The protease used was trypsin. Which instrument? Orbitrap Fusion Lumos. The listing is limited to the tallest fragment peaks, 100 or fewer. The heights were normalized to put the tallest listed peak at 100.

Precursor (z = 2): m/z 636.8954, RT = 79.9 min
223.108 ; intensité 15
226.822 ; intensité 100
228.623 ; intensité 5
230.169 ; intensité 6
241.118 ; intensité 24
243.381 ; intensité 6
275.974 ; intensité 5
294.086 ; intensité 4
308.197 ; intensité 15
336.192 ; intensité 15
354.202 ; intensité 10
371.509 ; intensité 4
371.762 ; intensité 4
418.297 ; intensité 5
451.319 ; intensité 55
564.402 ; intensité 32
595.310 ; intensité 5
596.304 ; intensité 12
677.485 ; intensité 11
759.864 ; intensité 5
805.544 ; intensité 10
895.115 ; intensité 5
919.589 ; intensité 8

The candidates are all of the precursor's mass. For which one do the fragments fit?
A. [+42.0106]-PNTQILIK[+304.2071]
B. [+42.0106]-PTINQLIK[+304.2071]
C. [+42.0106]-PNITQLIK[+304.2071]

B, peptide [+42.0106]-PTINQLIK[+304.2071]. Totals of matched b and y ions: 4 for A, 8 for B and 5 for C.

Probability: 99%
Ion assignments:
223.108  b2-H2O
241.118  b2
336.192  b3-H2O
354.202  b3
451.319  y1
564.402  y2
596.304  b5
677.485  y3
805.544  y4
919.589  y5